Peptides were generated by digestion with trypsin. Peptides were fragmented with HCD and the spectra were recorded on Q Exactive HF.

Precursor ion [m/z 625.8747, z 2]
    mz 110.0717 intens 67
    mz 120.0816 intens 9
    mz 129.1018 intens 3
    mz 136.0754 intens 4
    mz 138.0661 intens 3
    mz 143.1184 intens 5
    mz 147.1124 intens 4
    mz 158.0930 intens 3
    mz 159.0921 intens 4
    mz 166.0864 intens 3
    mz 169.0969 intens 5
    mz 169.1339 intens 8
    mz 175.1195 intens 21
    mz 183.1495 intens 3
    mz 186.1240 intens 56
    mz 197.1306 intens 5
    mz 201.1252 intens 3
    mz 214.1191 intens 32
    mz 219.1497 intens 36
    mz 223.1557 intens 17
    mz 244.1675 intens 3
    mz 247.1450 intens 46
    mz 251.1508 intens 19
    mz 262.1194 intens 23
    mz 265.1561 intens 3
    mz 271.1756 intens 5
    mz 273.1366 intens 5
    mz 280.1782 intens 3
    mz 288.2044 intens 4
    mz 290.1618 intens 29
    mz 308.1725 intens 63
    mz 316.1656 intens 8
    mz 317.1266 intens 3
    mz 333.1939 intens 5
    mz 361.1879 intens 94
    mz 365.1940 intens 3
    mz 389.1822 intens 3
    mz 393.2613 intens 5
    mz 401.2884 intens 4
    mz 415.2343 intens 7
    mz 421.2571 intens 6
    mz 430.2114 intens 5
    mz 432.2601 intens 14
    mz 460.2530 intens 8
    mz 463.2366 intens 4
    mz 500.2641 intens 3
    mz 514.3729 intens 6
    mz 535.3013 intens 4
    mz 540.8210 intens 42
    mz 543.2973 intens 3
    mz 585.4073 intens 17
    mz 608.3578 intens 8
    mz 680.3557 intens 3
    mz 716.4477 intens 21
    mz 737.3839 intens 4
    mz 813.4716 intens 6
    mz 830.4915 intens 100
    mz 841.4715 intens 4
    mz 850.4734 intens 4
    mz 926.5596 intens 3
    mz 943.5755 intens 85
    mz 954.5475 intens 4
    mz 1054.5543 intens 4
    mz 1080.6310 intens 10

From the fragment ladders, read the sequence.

Taking the precursor at m/z 625.8747 with its charge of 2+, we get a neutral mass of 1249.735 Da.

For the y series, read from the C-terminus and start from water plus a proton (19.018):
y1 175.1195: +156.1017 = R
y2 288.2044: +113.0849 = L/I
y3 401.2884: +113.0840 = L/I
y4 514.3729: +113.0845 = L/I
y5 585.4073: +71.0344 = A
y6 716.4477: +131.0404 = M
y7 830.4915: +114.0438 = N
y8 943.5755: +113.0840 = L/I
y9 1080.6310: +137.0555 = H
Intact peptide (MH+) less the final y ion: 170.11 = a gap that could be A + V, or G + L/I

b series, N-terminal residue first, counted from a proton (1.007):
b? 308.1725: +307.1652 = an open gap
b? 421.2571: +113.0846 = L/I
b? 535.3013: +114.0442 = N
b? 737.3839: +202.0826 = a gap that could be A + M, or T + T
b? 850.4734: +113.0895 = L/I
What remains between the final b ion and the whole peptide (MH+, less water)? 382.26 = an open gap

From these steps alone: {170.11}HLNMALLLR. L = Leu or Ile.

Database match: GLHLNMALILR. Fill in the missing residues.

The gap of 170.11 is GL, calculated 170.106.
The whole peptide comes to 1249.733 Da, against 1249.735 measured.

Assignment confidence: almost certain
Ion assignments:
imm(H)	110.0717
a2	143.1184
y1-17	158.0930
y1	175.1195
internal LH-28	223.1557
internal LH	251.1508
y2-17	271.1756
a3	280.1782
y2	288.2044
b3-18	290.1618
b3	308.1725
internal NMA	317.1266
internal HLN	365.1940
a4	393.2613
y3	401.2884
b4	421.2571
internal LNMA	430.2114
y4	514.3729
b5	535.3013
y9^2	540.8210
y5	585.4073
y6	716.4477
b7	737.3839
y7-17	813.4716
y7	830.4915
b8	850.4734
y8-17	926.5596
y8	943.5755
y9	1080.6310